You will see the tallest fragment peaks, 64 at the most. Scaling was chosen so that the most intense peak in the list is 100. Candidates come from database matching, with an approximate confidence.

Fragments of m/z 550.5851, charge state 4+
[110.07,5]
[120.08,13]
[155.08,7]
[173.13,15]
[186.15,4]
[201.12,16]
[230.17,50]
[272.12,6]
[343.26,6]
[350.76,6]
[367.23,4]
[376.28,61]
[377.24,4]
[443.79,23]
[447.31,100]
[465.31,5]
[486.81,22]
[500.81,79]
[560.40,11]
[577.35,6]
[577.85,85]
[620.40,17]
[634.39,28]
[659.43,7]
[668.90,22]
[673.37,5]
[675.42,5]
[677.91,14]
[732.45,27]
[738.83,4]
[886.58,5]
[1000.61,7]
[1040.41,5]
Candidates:
  (+229.16)-IK(+229.16)GENPGLSIGDIAK(+229.16)	99%
PTMs: a TMT 6/10/11-plex tag on the N-terminus, a TMT 6/10/11-plex tag on K2 and a TMT 6/10/11-plex tag on K15
Precursor mass error: -5.9 ppm
Matched intensity: 84%
Cleavages seen: 12 of 14
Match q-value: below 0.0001
Protein: High mobility group box 1b (hmgb1b, X1WFI9)
Position in protein: 112-126
Taxon: Danio rerio
Precursor neutral mass: 2198.311 Da
Order not shown by the fragments: G3-E4, P6-G7
Assignments:
155.08	int. PG
173.13	int. LS-CO
201.12	int. LS
230.17	tag ion
343.26	b1+
350.76	b2++
376.28	y1+
443.79	b4++
447.31	y2+
500.81	b5++
560.40	y3+
577.85	b7++
634.39	b8++
668.90	b9-H2O++
675.42	y4+
677.91	b9++
732.45	y5+
886.58	b4+
1000.61	b5+

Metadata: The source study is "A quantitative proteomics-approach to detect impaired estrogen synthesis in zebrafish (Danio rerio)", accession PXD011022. The sample analysed here came from Danio rerio. Conditions of this sample: material: testis; time: 21 days exposure. Digested with trypsin. Tandem mass spectra were obtained on Q Exactive.